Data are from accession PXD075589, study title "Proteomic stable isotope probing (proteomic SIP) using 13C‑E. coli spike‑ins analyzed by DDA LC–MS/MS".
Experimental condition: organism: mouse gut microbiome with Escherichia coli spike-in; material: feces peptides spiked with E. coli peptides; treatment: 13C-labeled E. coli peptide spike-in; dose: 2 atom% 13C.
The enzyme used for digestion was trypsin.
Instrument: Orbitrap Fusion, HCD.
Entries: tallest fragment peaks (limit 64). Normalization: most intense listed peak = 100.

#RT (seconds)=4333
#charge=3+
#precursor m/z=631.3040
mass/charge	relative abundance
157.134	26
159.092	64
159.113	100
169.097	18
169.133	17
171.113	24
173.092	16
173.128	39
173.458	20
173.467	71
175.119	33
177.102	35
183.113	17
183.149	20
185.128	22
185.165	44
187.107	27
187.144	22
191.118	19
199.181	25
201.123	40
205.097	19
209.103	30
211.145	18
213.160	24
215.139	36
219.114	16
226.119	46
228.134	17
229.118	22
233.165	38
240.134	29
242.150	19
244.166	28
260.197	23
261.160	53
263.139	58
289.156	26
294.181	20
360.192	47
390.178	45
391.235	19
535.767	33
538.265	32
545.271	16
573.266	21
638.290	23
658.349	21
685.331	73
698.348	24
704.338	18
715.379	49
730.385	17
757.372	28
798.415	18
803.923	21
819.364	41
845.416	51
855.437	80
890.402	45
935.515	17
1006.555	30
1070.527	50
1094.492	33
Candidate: HALSEFLGFADSNIHAY, probability 99%
Chemical formula: C87H122N22O26
Calculated monoisotopic mass: 1890.8901 Da
Mass error: +0.1 ppm
Backbone bonds with an ion: 9 of 16
Neutral mass: 1890.890 Da
Specificity: one end was not made by the enzyme
Residues the ladder does not order: H1-A2, L3-E5, S12-I14, H15-Y17
Marked peaks: b2 = 209.103, y3 = 390.178, b5 = 538.265, b6 = 685.331, y6 = 704.338, b7 = 798.415, y7 = 819.364, b8 = 855.437, y8 = 890.402, y10 = 1094.492